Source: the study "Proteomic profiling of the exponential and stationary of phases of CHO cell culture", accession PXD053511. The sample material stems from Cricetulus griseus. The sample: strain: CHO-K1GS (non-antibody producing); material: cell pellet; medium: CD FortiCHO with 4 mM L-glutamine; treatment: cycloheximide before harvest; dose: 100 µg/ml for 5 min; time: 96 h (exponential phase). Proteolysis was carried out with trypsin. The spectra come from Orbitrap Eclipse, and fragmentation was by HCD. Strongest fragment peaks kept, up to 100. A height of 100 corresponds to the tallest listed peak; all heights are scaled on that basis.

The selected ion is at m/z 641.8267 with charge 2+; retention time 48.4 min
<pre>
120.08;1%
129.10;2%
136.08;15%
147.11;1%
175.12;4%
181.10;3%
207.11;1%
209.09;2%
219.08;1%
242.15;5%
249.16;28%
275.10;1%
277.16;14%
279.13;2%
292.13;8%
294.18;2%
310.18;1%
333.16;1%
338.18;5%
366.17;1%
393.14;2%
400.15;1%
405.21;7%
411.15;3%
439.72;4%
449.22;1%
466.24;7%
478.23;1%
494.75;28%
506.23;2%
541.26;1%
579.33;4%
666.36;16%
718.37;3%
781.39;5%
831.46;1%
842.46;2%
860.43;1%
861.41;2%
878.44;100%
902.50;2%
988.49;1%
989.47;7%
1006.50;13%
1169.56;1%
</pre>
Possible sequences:
1) LYQPDSLQYR (0.99)
Chemical formula: C58H87N15O18
Monoisotopic mass: 1281.6354 Da
Precursor mass error: +2.7 ppm
Cleavages seen: 9 of 9
Measured neutral mass: 1281.639 Da
Order not fixed by the main ion series: none
Assigned peaks: imm. Y = 136.08, y1 = 175.12, int(LQ) = 242.15, a2 = 249.16, b2 = 277.16, int(YQ) = 292.13, y2 = 338.18, b3 = 405.21, y7^2 = 439.72, y3-NH3 = 449.22, y3 = 466.24, y8-H2O^2 = 494.75, int(PDSLQ) = 541.26, y4 = 579.33, y5 = 666.36, y6 = 781.39, y7-H2O = 860.43, y7-NH3 = 861.41, y7 = 878.44, y8-H2O = 988.49, y8-NH3 = 989.47, y8 = 1006.50, y9 = 1169.56